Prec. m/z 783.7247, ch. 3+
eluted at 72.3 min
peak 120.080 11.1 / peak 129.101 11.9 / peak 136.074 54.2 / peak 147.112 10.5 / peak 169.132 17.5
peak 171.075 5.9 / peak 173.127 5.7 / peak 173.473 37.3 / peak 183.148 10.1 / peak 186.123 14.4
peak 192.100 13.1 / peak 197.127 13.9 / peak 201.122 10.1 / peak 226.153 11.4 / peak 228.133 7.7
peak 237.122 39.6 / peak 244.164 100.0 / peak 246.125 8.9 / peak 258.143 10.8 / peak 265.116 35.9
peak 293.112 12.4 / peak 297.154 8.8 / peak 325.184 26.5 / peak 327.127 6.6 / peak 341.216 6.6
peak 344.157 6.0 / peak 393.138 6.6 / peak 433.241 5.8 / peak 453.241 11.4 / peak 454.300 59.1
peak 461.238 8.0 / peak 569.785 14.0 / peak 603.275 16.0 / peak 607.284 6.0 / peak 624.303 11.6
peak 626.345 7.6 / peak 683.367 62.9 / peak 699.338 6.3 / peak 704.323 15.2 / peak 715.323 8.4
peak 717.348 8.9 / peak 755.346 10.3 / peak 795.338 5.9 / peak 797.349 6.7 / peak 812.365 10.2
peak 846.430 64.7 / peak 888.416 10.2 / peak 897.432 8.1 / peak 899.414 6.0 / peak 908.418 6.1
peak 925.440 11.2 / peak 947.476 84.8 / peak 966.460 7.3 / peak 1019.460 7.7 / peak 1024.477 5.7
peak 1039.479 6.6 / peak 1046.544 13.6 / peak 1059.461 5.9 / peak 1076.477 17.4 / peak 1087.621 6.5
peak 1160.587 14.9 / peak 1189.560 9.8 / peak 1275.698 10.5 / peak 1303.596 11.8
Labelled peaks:
147.112,y1 +K
244.164,y2 +P
454.300,y4 +PI
626.345,y6 +GD
683.367,y7 +G
846.430,y8 +Y
947.476,y9 +T
1046.544,y10 +V
1160.587,y11 +N
265.116,b2 +YT
461.238,b4 +PV
717.348,b6 +QQ
888.416,b8 +GN
1019.460,b9 +M
1076.477,b10 +G
1189.560,b11 +L
1303.596,b12 +N
129.101,y1-H2O
226.153,y2-H2O
344.157,b3-H2O
699.338,b6-H2O
237.122,a2
433.241,a4
169.132,int. PV-CO
173.127,int. VT-CO
197.127,int. PV
201.122,int. VT
228.133,int. VQ
325.184,int. PVQ
327.127,int. GGDP
393.138,int. YGGD
453.241,int. PVQQ
624.303,int. PVQQGN
136.074,imm(Y)
Peptide call: YTPVQQGNMGLNVTYGGDPIPK
Estimated confidence: very strong, 99%
PTMs: none
Calculated mass: 2348.1471 Da
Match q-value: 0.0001
Measured neutral mass: 2348.152 Da

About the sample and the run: Sampled organism(s): Labeo rohita. The sample: material: intestine tissue; treatment: vehicle (PBS injection); time: 48 hours post infection. Proteins were proteolysed with trypsin. Fragmentation by HCD; spectra measured on Orbitrap Fusion.